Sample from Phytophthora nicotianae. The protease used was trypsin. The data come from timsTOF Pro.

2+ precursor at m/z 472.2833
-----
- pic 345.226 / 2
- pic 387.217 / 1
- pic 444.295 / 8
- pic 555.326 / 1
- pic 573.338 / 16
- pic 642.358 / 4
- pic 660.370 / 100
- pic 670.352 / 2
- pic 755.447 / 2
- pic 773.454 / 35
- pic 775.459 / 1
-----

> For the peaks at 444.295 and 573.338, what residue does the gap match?
Observed difference: 129.043. Matching residue: glutamate (E). Residue mass: 129.043.

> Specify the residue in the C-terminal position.
Arginine, symbol R.

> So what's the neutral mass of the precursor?
942.552 Da, obtained as 2 × (m/z − 1.00728).

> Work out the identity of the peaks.
y3+: 345.226
y4+: 444.295
y5+: 573.338
y6+: 660.370
y7+: 773.454
y5-H2O+: 555.326
y6-H2O+: 642.358
y7-H2O+: 755.447

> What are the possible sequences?
1. GLISEVIGR [almost certain, 99%]

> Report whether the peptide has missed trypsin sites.
No missed cleavages.

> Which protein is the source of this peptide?
Nucleoside diphosphate kinase (L914_20849, W2M5G5), residues 90 to 98; the same sequence is also encoded elsewhere (other genes: 2).